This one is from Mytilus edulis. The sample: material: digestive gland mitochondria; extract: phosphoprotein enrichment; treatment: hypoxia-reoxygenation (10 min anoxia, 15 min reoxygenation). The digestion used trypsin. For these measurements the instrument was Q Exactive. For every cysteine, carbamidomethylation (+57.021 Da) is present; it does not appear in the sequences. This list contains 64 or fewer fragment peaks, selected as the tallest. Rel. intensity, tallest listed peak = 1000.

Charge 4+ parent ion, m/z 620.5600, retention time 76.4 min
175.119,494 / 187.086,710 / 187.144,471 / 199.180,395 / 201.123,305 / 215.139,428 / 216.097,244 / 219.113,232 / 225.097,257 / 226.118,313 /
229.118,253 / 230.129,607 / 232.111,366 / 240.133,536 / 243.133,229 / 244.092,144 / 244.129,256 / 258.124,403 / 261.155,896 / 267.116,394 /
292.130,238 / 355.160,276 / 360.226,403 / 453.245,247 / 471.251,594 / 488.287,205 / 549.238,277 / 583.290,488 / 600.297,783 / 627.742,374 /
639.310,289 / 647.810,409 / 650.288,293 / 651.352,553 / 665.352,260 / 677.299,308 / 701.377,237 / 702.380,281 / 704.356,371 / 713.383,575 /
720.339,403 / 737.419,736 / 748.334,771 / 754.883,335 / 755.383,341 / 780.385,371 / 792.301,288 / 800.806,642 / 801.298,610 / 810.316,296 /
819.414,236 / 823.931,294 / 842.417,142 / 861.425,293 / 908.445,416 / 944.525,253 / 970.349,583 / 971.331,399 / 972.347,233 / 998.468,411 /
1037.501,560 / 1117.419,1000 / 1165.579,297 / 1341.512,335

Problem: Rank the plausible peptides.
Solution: NEKVELEETLEKEQEYQVNK
ID confidence: 0.99
Runners-up: nothing close

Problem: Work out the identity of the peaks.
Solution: 216.097 [a2], 244.092 [b2], 244.129 [y2-NH3], 261.155 [y2], 355.160 [b3-NH3], 360.226 [y3], 453.245 [b4-H2O], 471.251 [b4], 488.287 [y4], 583.290 [y9²⁺], 600.297 [b5], 639.310 [y10-NH3²⁺], 647.810 [y10²⁺], 651.352 [y5], 704.356 [y11²⁺], 713.383 [b6], 754.883 [y12²⁺], 755.383 [y12²⁺ isotope], 780.385 [y6], 819.414 [y13²⁺], 842.417 [b7], 908.445 [y7], 1037.501 [y8], 1165.579 [y9]

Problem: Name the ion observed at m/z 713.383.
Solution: The peak at m/z 713.383 belongs to b6, i.e. the first 6 residues (NEKVEL), charge 1+.

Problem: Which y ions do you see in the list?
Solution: y2, y3, y4, y5, y6, y7, y8, y9, y10, y11, y12 and y13.